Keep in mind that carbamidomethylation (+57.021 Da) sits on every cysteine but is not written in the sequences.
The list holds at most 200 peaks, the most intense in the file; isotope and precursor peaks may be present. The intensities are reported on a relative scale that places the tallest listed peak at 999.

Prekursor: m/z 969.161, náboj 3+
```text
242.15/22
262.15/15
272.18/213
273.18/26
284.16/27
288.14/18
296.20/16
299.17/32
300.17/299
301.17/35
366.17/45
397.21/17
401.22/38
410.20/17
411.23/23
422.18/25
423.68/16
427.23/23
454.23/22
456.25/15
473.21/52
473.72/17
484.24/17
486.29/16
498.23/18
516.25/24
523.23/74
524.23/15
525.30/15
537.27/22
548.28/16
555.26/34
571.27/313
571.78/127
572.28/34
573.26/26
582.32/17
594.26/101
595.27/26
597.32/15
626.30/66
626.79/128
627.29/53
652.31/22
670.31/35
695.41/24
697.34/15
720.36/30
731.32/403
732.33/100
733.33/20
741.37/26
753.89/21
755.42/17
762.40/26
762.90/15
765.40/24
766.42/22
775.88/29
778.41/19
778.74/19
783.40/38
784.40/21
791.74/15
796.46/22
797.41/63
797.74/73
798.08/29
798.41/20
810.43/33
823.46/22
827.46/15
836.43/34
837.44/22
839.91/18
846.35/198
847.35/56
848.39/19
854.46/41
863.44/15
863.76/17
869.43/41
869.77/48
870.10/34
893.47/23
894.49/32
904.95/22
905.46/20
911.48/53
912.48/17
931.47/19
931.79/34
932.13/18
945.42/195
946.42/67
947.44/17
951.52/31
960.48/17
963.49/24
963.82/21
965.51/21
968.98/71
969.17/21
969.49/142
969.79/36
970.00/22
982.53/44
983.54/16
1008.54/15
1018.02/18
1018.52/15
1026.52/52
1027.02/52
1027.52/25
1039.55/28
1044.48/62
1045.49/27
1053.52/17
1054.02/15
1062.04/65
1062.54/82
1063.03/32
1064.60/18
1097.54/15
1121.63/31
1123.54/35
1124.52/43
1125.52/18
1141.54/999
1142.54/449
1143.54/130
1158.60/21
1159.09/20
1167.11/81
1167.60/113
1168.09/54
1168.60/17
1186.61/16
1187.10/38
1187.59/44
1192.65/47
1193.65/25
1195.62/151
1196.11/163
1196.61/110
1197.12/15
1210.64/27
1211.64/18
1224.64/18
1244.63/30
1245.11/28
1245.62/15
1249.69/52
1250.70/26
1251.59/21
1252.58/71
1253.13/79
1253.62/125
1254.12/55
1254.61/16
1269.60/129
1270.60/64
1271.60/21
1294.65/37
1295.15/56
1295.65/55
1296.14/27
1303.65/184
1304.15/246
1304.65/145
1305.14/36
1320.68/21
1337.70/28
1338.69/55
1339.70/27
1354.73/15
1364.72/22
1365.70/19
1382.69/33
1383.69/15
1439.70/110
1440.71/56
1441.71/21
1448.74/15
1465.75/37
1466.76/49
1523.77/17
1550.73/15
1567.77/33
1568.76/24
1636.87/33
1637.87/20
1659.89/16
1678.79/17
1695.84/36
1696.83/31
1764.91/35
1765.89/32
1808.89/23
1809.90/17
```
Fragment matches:
262.15 → y2
422.18 → y3
523.23 → y4
594.26 → y5
731.32 → y6
366.17 → y6 2+
846.35 → y7
423.68 → y7 2+
945.42 → y8
473.21 → y8 2+
1044.48 → y9
1141.54 → y10
571.27 → y10 2+
1269.60 → y11
1382.69 → y12
1439.70 → y13
720.36 → y13 2+
1567.77 → y14
1695.84 → y15
1808.89 → y16
904.95 → y16 2+
1026.52 → y18 2+
1062.04 → y19 2+
1167.11 → y21 2+
1195.62 → y22 2+
1253.13 → y23 2+
1303.65 → y24 2+
869.43 → y24 3+
931.47 → y25 3+
300.17 → b2
401.22 → b3
516.25 → b4
573.26 → b5
783.40 → b7
1210.64 → b11
1338.69 → b12
1466.76 → b13
1523.77 → b14
762.40 → b14 2+
1636.87 → b15
1764.91 → b16
1123.54 → y10-H2O
1124.52 → y10-NH3
1251.59 → y11-H2O
1252.58 → y11-NH3
626.30 → y11-H2O 2+
626.79 → y11-NH3 2+
1550.73 → y14-NH3
775.88 → y14-NH3 2+
1678.79 → y15-NH3
839.91 → y15-NH3 2+
960.48 → y17-NH3 2+
1018.02 → y18-NH3 2+
1053.52 → y19-NH3 2+
1158.60 → y21-NH3 2+
1186.61 → y22-H2O 2+
1187.10 → y22-NH3 2+
1244.63 → y23-NH3 2+
1294.65 → y24-H2O 2+
498.23 → b4-H2O
555.26 → b5-H2O
652.31 → b6-H2O
765.40 → b7-H2O
836.43 → b8-H2O
1192.65 → b11-H2O
597.32 → b11-NH3 2+
1320.68 → b12-H2O
1448.74 → b13-H2O
753.89 → b14-NH3 2+
810.43 → b15-NH3 2+
272.18 → a2
963.49 → precursor-NH3 3+
242.15 → int. LQ
288.14 → int. WT
296.20 → int. PVV
299.17 → int. QGL
397.21 → int. PIAD
411.23 → int. PVVD
427.23 → int. LQQG
525.30 → int. PIADK
548.28 → int. PVVDH
273.18 → a2 isotope
301.17 → b2 isotope
473.72 → y8 2+ isotope
524.23 → y4 isotope
571.78 → y10 2+ isotope
572.28 → y10 2+ 2nd isotope
595.27 → y5 isotope
627.29 → y11-NH3 2+ isotope
732.33 → y6 isotope
733.33 → y6 2nd isotope
762.90 → b14 2+ isotope
837.44 → b8-H2O isotope
847.35 → y7 isotope
869.77 → y24 3+ isotope
870.10 → y24 3+ 2nd isotope
905.46 → y16 2+ isotope
946.42 → y8 isotope
963.82 → precursor-NH3 3+ isotope
1018.52 → y18-NH3 2+ isotope
1027.02 → y18 2+ isotope
1027.52 → y18 2+ 2nd isotope
1045.49 → y9 isotope
1054.02 → y19-NH3 2+ isotope
1062.54 → y19 2+ isotope
1063.03 → y19 2+ 2nd isotope
1125.52 → y10-NH3 isotope
1142.54 → y10 isotope
1143.54 → y10 2nd isotope
1167.60 → y21 2+ isotope
1187.59 → y22-NH3 2+ isotope
1193.65 → b11-H2O isotope
1196.11 → y22 2+ isotope
1196.61 → y22 2+ 2nd isotope
1197.12 → y22 2+ 3rd isotope
1211.64 → b11 isotope
1253.62 → y23 2+ isotope
1254.12 → y23 2+ 2nd isotope
1270.60 → y11 isotope
1271.60 → y11 2nd isotope
1295.15 → y24-H2O 2+ isotope
1295.65 → y24-H2O 2+ 2nd isotope
1296.14 → y24-H2O 2+ 3rd isotope
1304.15 → y24 2+ isotope
1304.65 → y24 2+ 2nd isotope
1339.70 → b12 isotope
1383.69 → y12 isotope
1440.71 → y13 isotope
1441.71 → y13 2nd isotope
1568.76 → y14 isotope
1637.87 → b15 isotope
1696.83 → y15 isotope
1809.90 → y16 isotope
Sequence: LWTN[Deamidated]GPIADKLQQGLQPVVDHATCSR - almost certain, 99%
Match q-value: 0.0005; Stretches of unproven order: P6-I7, D9-K10, S25-R26

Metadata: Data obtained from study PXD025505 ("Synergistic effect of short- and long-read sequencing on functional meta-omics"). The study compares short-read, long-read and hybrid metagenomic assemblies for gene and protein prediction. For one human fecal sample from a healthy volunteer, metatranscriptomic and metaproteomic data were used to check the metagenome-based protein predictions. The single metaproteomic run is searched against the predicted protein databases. Conditions of this sample: organism: human gut metagenome; material: feces; clinical group: healthy; extract: protein fraction from sequential DNA/RNA/protein extraction, in-gel tryptic digest. Enzymatic digestion was performed using trypsin. Recorded on Q Exactive HF.